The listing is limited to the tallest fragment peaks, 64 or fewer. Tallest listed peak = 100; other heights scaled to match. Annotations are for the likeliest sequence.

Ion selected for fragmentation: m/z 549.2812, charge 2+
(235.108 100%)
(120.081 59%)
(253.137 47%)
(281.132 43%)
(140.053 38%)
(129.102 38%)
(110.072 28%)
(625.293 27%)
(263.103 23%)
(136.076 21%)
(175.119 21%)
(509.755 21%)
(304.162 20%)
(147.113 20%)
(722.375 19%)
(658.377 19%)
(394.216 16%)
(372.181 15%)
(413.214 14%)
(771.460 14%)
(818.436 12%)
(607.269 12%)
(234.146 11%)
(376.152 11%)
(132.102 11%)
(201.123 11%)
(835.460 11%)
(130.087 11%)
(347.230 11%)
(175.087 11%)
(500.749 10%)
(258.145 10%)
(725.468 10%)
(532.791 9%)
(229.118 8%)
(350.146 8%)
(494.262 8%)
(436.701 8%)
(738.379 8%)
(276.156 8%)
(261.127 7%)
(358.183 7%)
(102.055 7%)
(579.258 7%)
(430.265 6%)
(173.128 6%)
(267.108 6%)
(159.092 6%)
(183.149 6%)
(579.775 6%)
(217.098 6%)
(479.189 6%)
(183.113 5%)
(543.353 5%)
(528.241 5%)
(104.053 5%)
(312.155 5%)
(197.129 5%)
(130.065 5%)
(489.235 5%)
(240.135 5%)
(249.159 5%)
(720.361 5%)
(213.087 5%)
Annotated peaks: 147.113 (y1) | 234.146 (y2) | 347.230 (y3) | 494.262 (y4) | 722.375 (y6) | 835.460 (y7) | 263.103 (b2) | 129.102 (y1-H2O) | 130.087 (y1-NH3) | 430.265 (y4-CH4SO) | 543.353 (y5-CH4SO) | 658.377 (y6-CH4SO) | 771.460 (y7-CH4SO) | 818.436 (y7-NH3) | 235.108 (a2) | 376.152 (DIM(ox) internal) | 489.235 (IDIM(ox) internal) | 104.053 (immonium M) | 120.081 (immonium F)
Candidates:
* DFIDIM(ox)LSK (99%)
Modified residues: oxidation on M6; Molecular formula: C49H80N10O16S; Bonds covered: 6 of 8; Measured neutral mass: 1096.548 Da; Order not fixed by the main ion series: D1-F2, D4-I5

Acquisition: Organism of origin: Drosophila melanogaster. Digestion protease: trypsin. The instrument was Q Exactive HF, and the fragmentation method was HCD.